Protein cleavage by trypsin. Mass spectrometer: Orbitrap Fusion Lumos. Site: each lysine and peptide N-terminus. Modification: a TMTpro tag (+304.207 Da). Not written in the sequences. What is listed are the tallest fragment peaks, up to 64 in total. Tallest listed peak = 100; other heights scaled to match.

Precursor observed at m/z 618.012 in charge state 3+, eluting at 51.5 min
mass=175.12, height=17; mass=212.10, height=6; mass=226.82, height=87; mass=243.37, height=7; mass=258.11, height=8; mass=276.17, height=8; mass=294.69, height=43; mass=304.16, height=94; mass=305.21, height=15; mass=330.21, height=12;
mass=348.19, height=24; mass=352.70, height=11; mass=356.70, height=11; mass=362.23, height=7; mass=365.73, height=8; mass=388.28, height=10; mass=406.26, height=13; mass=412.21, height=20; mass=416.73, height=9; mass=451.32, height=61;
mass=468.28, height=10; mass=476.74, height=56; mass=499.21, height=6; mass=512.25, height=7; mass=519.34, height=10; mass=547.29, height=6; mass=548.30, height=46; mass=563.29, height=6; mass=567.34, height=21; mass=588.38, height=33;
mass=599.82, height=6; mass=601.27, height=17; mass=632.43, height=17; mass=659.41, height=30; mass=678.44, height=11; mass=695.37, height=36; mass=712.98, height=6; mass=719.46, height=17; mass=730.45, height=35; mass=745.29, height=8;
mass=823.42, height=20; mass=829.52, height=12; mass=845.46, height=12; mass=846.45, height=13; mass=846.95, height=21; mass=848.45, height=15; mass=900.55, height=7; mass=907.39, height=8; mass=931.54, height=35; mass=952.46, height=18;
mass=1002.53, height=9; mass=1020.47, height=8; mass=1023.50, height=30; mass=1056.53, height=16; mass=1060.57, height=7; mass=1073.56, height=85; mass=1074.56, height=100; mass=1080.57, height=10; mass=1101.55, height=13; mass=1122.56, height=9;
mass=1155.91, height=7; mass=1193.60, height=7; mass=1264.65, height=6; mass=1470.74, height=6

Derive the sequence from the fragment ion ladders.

Precursor (3+) at m/z 618.012: neutral mass 1851.014 Da.

For the y series, read from the C-terminus and start from water plus a proton (19.018):
y1 451.32: +432.30 = K(+304.21)
y2 588.38: +137.06 = H
y3 659.41: +71.03 = A
y4 730.45: +71.04 = A
y5 829.52: +99.07 = V
y6 900.55: +71.03 = A
MH+ minus the last y ion: 951.47 = residues not identified by this step

The b ions, taken from the N-terminus, build up from a proton (1.007):
b1 362.23: +361.22 = G with the terminal +304.21
b? 548.30: +186.07 = tentatively W, or A + D, or E + G, order unknown
b? 695.37: +147.07 = F
b? 823.42: +128.05 = Q
b? 952.46: +129.04 = maybe E
b? 1023.50: +71.04 = A
b? 1122.56: +99.06 = V
b? 1193.60: +71.04 = A
b? 1264.65: +71.05 = A
From the end of the b ladder to the whole peptide (MH+, less water): 569.36 = tentatively H + K(+304.21), order unknown

The steps fix G(186.07 Da)FQ(129.04 Da)AVAAHK, where a mass stands for residues that they leave open.

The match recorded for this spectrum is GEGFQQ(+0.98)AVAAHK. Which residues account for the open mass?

EG accounts for the 186.07 gap (calc. 186.064).
Q(+0.98) accounts for the 129.04 gap (calc. 129.043).
Its calculated mass is 1851.014 Da, and the precursor gives 1851.014.

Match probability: 99%
Annotated peaks: 451.32 y1, 548.30 b3, 294.69 y2 2+, 695.37 b4, 730.45 y4, 588.38 y2, 659.41 y3, 1023.50 b7, 823.42 b5, 952.46 b6, 305.21 whole tag, 829.52 y5, 330.21 y3 2+, 1122.56 b8, 365.73 y4 2+, 1193.60 b9, 362.23 b1, 900.55 y6, 1264.65 b10